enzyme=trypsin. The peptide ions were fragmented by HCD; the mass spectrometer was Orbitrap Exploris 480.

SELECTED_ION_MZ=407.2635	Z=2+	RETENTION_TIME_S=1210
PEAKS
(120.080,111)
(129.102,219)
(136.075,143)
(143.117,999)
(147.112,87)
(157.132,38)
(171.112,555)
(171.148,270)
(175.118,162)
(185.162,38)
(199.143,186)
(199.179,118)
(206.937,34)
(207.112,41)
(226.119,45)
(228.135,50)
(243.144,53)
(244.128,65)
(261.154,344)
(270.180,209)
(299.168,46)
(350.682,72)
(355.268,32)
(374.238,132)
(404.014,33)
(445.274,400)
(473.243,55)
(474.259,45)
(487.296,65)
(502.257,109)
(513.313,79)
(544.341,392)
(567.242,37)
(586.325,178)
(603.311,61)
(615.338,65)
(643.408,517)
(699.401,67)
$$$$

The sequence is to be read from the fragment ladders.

The precursor at m/z 407.2635, charge 2+, has a neutral mass of 812.512 Da.

The y ions, taken from the C-terminus, build up from water plus a proton (19.018):
y1 147.112: +128.094 = K
y2 261.154: +114.042 = N
y3 374.238: +113.084 = L/I
y4 445.274: +71.036 = A
y5 544.341: +99.067 = V
y6 643.408: +99.067 = V
The whole peptide (MH+) lies 170.11 above the last y ion, matching maybe A + V, or G + L/I; order not shown

Series: b; read from: N-terminus; start: a proton (1.007):
b2 171.112: +170.105 = maybe A + V, or G + L/I; order not shown
b3 270.180: +99.068 = V

Reading, N- to C-terminus: [170.105 Da]VVALNK (unresolved stretches are given as masses). Mass does not tell L from I, so L stands for either.

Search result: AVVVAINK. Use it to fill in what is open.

AV weighs 170.106, for the gap of 170.105.
Peptide mass: 812.512 Da (calculated).

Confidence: 99%
Peak labels: 147.112 y1; 261.154 y2; 374.238 y3; 445.274 y4; 544.341 y5; 643.408 y6; 171.112 b2; 270.180 b3; 129.102 y1-H2O; 243.144 y2-H2O; 244.128 y2-NH3; 143.117 a2; 171.148 int(VV-CO); 199.143 int(VV); 299.168 int(AIN)